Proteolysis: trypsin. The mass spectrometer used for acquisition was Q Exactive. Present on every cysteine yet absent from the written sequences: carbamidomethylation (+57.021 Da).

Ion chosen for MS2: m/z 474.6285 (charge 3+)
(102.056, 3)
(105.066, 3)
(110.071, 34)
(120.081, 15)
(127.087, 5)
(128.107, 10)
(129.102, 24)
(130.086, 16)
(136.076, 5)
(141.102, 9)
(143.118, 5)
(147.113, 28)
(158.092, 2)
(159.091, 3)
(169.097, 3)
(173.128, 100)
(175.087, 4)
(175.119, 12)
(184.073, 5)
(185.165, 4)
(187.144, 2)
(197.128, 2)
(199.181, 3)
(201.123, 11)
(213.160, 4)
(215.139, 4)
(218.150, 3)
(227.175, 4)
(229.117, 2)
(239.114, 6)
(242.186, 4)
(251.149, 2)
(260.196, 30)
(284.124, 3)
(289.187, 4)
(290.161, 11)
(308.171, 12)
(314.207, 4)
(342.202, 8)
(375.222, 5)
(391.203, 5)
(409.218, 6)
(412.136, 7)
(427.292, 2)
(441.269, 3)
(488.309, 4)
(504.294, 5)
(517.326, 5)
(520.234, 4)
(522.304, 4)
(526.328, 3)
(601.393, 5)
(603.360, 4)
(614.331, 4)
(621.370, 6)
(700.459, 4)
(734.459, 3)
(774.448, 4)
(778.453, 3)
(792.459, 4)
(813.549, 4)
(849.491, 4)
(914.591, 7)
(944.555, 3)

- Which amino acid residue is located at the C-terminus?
  Lysine, written K.

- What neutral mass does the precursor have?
  Evaluating 3 × (m/z − 1.00728) gives 1420.864 Da.

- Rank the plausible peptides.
  SIGLHTLVLLDIK - 99%

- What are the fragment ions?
  y1 at 147.113, y2 at 260.196, y3 at 375.222, y4 at 488.309, y5 at 601.393, y6 at 700.459, y7 at 813.549, y8 at 914.591, y9++ at 526.328, b2 at 201.123, y1-H2O at 129.102, y1-NH3 at 130.086, y2-H2O at 242.186, y9-H2O++ at 517.326, a2 at 173.128, internal-LV-CO at 185.165, internal-TL-CO at 187.144, internal-TL-H2O at 197.128, internal-LL-CO at 199.181, internal-LV at 213.160, internal-TL at 215.139, internal-LL at 227.175, internal-LD at 229.117, internal-HT at 239.114, internal-LH at 251.149, internal-GLH at 308.171, internal-TLV at 314.207, internal-LLD at 342.202, internal-GLHT at 409.218, internal-TLVL at 427.292, internal-VLLD at 441.269, immonium H at 110.071

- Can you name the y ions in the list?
  y1, y2, y3, y4, y5, y6, y7, y8 and y9.

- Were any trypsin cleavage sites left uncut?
  Missed cleavages: none.

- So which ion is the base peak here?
  m/z 173.128, ion a2, the first 2 residues (SI), charge 1+, minus CO.